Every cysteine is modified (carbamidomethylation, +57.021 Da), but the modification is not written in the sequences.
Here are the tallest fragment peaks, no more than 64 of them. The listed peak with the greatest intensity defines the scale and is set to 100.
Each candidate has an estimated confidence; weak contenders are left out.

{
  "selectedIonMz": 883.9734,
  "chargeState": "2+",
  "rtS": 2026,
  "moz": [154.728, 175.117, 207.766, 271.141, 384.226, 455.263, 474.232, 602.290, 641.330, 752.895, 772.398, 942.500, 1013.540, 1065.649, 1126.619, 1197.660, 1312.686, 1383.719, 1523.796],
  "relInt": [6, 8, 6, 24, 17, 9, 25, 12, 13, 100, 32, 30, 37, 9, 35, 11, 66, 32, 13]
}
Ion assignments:
y1 175.117
y4 474.232
y5 602.290
y7 772.398
y9 942.500
y10 1013.540
y11 1126.619
y12 1197.660
y13 1312.686
y14 1383.719
b3 271.141
b4 384.226
b5 455.263
b7 641.330
Ranked matches:
1. AAQLAN[Deamidated]ALAGIGIQPSDR: almost certain, 99%
Chemical formula: C75H127N23O26
Precursor error: -0.0 ppm
Measured neutral mass: 1765.932 Da

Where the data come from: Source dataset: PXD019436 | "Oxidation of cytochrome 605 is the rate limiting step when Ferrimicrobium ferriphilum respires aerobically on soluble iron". organism=Ferrimicrobium acidiphilum DSM 19497. The sample: strain: DSM 19497; material: cells. The digesting enzyme was trypsin. Data were collected with HCD fragmentation on Orbitrap Fusion.